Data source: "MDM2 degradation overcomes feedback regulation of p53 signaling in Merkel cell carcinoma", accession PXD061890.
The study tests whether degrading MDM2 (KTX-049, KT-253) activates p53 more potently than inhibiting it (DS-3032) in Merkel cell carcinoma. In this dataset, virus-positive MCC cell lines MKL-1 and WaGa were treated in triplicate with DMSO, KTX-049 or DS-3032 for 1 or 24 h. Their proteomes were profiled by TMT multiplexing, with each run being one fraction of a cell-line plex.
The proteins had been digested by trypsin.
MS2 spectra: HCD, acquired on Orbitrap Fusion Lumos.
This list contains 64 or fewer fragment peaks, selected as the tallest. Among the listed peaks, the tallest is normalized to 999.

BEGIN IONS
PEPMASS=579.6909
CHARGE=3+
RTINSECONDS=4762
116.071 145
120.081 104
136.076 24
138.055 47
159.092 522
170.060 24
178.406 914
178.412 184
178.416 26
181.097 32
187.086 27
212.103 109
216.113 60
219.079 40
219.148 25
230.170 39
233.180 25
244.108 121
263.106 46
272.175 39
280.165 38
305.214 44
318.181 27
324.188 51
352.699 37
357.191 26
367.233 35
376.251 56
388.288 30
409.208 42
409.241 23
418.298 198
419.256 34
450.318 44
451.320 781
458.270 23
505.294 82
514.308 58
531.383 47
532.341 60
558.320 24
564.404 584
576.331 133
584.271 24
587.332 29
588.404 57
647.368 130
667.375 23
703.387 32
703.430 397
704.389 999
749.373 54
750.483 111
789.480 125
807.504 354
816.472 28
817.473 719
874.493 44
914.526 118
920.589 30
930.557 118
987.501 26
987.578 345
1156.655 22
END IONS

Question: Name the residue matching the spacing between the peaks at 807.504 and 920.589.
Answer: Delta = 113.085; match: leucine or isoleucine (L/I) (residue mass 113.084).

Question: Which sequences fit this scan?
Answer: (+304.21)-AEAAGLIGWLK(+304.21) - 99%

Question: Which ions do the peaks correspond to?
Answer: y1+ (451.320); y2+ (564.404); y3+ (750.483); y4+ (807.504); y5+ (920.589); b1+ (376.251); b2+ (505.294); b3+ (576.331); b4+ (647.368); b5+ (704.389); b6+ (817.473); b7+ (930.557); b8+ (987.578); y3-NH3++ (367.233); b3-H2O+ (558.320); a6+ (789.480); internal-GW-CO (216.113); internal-GW (244.108); internal-IGW (357.191); immonium W (159.092); cleaved tag (305.214)

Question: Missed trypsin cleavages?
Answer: No site was missed.